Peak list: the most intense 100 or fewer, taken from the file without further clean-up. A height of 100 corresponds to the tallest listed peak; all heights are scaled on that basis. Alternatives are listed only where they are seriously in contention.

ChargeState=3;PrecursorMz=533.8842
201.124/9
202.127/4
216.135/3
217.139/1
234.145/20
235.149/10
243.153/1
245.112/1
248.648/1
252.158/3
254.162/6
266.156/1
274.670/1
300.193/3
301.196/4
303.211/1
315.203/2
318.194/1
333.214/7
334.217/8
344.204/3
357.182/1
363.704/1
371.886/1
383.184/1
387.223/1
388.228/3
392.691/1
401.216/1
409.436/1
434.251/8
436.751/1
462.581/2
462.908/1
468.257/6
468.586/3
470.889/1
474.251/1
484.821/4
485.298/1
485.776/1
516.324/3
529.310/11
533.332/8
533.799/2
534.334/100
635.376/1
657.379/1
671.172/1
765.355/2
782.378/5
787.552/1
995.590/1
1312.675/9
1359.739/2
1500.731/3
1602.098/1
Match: RPPT[Phospho]PC[Carbamidomethyl]S[Phospho]DPERK
Reliability: confident
Other contenders: none
PTMs: phosphorylation on T4, carbamidomethylation on C6 and phosphorylation on S7
Molecular formula: C59H100N20O26P2S
Precursor mass error: -0.4 ppm
Protein match: HIRA-interacting protein 3 (HIRIP3, Q9BW71)
Taxon: Homo sapiens
Precursor neutral mass: 1598.631 Da
Peak labels: 529.31: y4+ | 434.25: b4-H3PO4+ | 254.16: b2+ | 357.18: y6-H3PO4++ | 266.16: b5-H3PO4++ | 303.21: y2+

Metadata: The sample under study is from Homo sapiens. Enzyme: trypsin. Tandem mass spectra were obtained on Q Exactive HF-X. Fragment m/z values are singly charged equivalents where a charge could be assigned, and as recorded otherwise.